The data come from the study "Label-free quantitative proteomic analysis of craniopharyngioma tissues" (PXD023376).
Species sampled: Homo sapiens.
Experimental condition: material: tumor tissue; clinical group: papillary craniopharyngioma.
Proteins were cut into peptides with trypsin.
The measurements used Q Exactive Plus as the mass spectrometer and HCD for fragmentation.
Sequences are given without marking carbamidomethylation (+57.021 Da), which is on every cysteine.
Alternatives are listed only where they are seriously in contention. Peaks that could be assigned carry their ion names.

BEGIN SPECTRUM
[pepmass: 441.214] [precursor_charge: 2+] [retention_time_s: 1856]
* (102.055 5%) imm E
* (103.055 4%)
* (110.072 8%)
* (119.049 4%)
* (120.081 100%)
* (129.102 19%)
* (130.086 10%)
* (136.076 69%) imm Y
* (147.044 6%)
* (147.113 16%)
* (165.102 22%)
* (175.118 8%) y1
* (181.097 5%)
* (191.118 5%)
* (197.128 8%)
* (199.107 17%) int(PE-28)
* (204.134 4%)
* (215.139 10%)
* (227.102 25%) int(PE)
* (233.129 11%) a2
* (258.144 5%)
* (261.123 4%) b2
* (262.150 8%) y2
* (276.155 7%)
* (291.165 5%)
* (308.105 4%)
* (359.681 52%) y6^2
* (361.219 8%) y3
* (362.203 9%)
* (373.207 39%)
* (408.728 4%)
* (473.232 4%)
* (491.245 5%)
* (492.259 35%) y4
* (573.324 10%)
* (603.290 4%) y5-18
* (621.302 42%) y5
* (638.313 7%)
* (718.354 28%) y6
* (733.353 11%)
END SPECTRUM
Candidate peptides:
1. YPEMVSR (confident)
Mods: none
Chemical formula: C38H60N10O12S
Cleavages seen: 6 of 6
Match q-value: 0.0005
Source protein: Mast cell carboxypeptidase A (CPA3, P15088)
Residues: 136-142
Neutral mass: 880.413 Da
Residues whose order the peaks leave open: none